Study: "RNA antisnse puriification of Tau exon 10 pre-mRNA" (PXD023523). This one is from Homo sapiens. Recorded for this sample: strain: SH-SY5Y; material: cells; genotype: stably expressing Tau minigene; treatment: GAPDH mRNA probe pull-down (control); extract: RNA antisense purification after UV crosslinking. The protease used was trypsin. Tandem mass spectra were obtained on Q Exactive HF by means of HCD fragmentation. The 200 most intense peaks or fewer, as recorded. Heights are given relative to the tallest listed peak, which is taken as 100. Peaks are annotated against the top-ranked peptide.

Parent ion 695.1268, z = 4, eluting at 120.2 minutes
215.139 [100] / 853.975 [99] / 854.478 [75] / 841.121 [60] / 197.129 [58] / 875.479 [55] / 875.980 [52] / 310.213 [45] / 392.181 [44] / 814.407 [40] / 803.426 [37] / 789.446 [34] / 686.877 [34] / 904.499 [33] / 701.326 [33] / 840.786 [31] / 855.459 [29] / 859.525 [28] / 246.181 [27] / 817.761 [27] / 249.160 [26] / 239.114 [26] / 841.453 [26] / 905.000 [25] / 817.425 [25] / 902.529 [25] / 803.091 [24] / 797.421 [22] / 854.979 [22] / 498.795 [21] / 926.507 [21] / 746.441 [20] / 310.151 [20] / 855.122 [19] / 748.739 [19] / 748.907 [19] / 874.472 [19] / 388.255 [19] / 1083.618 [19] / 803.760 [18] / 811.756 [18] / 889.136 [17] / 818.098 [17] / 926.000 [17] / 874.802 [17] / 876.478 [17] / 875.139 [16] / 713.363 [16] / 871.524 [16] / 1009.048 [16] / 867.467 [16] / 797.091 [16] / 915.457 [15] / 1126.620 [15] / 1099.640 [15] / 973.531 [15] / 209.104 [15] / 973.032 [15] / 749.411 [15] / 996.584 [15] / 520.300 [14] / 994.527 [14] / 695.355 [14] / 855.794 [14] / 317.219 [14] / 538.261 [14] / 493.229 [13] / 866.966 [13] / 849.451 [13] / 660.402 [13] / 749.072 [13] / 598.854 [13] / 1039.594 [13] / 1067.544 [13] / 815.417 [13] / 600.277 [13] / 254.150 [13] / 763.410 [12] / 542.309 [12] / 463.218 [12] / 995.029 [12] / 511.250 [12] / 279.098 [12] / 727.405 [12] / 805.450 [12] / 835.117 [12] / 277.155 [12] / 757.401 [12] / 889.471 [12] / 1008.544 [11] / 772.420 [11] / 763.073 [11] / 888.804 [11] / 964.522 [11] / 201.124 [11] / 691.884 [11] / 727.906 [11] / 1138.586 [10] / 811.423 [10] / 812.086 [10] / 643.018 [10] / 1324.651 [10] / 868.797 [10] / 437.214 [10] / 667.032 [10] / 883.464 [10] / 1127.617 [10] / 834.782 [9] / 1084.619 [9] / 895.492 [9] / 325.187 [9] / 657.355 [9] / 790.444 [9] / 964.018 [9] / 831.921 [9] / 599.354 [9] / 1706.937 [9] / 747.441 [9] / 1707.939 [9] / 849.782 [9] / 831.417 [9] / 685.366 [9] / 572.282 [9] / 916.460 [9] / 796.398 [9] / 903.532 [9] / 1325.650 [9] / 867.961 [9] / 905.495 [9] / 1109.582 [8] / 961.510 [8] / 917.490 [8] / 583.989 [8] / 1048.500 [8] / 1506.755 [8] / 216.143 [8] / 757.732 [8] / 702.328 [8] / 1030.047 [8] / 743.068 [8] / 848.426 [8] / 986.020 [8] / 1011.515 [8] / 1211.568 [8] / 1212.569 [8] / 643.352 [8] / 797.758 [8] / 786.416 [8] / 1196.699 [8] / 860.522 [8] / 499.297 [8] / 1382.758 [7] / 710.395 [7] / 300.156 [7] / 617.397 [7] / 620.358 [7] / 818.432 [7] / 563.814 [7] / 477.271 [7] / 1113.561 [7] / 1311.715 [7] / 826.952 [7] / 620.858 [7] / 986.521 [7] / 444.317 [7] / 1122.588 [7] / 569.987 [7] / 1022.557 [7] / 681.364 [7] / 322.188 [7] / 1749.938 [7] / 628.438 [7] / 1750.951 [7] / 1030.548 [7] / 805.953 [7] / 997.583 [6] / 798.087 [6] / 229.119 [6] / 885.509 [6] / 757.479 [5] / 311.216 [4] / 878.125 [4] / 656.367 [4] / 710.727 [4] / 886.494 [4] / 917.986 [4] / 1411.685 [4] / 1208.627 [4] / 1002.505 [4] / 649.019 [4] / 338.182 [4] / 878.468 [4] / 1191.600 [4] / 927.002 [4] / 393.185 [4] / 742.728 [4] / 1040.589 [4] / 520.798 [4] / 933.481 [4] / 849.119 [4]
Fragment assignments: none made
First choice: not identified
Neutral mass: 2776.478 Da